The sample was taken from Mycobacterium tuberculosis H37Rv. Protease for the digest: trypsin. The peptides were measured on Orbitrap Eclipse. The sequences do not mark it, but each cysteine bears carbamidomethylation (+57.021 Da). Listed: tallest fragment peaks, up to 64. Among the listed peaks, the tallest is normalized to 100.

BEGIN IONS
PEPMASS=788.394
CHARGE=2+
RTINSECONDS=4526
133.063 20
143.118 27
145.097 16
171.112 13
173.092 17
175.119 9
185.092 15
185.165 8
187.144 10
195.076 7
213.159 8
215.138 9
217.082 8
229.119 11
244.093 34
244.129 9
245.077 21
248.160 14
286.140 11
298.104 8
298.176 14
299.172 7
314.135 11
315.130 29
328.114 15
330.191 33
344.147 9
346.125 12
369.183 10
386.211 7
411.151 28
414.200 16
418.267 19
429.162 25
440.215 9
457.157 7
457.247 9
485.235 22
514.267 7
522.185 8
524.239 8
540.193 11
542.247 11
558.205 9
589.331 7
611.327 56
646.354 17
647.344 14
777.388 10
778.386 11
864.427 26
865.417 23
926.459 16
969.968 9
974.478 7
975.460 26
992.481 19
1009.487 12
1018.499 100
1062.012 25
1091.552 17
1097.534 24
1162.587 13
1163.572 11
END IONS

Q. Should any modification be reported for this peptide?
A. No, none.

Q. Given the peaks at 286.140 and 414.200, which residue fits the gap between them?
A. A gap of 128.060 fits glutamine (Q), residue mass 128.059.

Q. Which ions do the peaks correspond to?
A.
mz,ion
248.16,y2
418.27,y4
589.33,y6
646.35,y7
777.39,y8
864.43,y9
992.48,y10
1091.55,y11
1162.59,y12
171.11,b2
286.14,b3
414.20,b4
485.24,b5
974.48,y10-H2O
975.46,y10-NH3
143.12,a2
299.17,int(QAV)
315.13,int(DQA)

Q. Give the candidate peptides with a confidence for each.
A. AVDQAVQSMGGNGLTK (confidence 99%)

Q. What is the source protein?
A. Acyl-CoA dehydrogenase FadE12 (fadE12, P9WQG3), residues 334 to 349.